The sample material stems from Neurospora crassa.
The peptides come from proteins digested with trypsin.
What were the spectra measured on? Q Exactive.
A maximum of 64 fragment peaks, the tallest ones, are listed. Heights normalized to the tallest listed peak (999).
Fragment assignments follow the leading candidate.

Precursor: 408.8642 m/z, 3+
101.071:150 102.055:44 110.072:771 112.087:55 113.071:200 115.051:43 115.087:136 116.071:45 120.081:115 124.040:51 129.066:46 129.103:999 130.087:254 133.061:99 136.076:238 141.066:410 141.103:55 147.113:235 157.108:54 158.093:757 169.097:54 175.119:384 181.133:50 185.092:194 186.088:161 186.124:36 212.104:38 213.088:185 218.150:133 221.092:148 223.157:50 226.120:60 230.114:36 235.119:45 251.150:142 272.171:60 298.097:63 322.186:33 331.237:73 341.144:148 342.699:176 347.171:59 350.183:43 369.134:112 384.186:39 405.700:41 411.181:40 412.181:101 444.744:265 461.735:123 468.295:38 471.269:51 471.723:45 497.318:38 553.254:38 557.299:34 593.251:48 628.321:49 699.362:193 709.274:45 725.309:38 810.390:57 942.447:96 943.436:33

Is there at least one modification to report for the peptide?
Yes, list carbamidomethylation on C7.

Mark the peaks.
129.103: y1-H2O, 110.072: Imm-H, 158.093: a2, 130.087: y1-NH3, 147.113: y1, 699.362: y6, 186.088: b2, 101.071: Imm-Q, 341.144: internal PDQ, 218.150: y2, 369.134: internal AC(cam)H, 412.181: internal APDQ, 942.447: y8, 331.237: y3, 347.171: y9^3, 810.390: y7-NH3, 628.321: y5, 471.723: y8^2, 709.274: internal PDQAC(cam)H, 350.183: y6^2, 405.700: y7-NH3^2, 411.181: internal C(cam)HL, 468.295: y4, 322.186: internal HLA

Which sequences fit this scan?
NAPDQAC(cam)HLAK
Probability: 99%
Other possibilities: nothing close